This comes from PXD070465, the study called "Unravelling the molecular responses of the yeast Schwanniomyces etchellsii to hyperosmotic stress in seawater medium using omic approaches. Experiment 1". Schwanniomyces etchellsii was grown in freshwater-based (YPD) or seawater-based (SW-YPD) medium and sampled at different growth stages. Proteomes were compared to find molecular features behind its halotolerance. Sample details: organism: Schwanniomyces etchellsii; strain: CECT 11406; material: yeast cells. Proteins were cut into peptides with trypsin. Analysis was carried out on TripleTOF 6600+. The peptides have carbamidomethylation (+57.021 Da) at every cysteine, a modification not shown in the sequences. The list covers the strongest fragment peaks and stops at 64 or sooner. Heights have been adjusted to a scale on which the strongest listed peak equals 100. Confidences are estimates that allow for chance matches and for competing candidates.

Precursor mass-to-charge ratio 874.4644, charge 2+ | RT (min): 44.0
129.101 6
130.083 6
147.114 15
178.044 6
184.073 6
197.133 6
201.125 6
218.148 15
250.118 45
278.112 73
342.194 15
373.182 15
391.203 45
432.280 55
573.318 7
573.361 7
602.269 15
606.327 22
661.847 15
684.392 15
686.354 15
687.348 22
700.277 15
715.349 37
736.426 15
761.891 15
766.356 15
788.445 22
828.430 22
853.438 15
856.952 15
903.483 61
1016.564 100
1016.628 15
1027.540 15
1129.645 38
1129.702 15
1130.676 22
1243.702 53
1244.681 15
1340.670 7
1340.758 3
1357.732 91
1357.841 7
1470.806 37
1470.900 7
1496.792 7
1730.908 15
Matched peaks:
147.114: y1
218.148: y2
432.280: y4
788.445: y7
903.483: y8
1016.564: y9
1129.645: y10
1243.702: y11
1357.732: y12
1470.806: y13
278.112: b2
391.203: b3
129.101: y1-H2O
201.125: y2-NH3
373.182: b3-H2O
715.349: b6-NH3
828.430: b7-NH3
250.118: a2
Proposed peptide: NYLNNLLDDLQTLAK
ID confidence: 0.99
Alternatives: none close
Bonds covered: 10 of 14
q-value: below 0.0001
Observed mass: 1746.914 Da
Residues whose order the peaks leave open: N1-Y2, D9-Q11, T12-L13